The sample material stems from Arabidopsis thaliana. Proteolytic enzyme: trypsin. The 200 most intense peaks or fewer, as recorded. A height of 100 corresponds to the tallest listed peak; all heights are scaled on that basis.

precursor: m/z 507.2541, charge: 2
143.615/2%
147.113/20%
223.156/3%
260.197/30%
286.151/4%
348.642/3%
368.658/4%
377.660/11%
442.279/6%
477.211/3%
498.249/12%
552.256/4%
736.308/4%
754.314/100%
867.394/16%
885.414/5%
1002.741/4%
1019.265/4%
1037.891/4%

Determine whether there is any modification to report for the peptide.
No.

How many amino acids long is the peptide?
The peptide is 8 residues long.

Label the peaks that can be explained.
b6+ = 754.31 | y2+ = 260.20 | y1+ = 147.11 | b7+ = 867.39 | parent-H2O++ = 498.25 | b6++ = 377.66 | b4+ = 552.26 | b2+ = 286.15 | b6-H2O+ = 736.31 | b6-H2O++ = 368.66

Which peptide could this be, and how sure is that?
{"ERHESDLK": "98%"}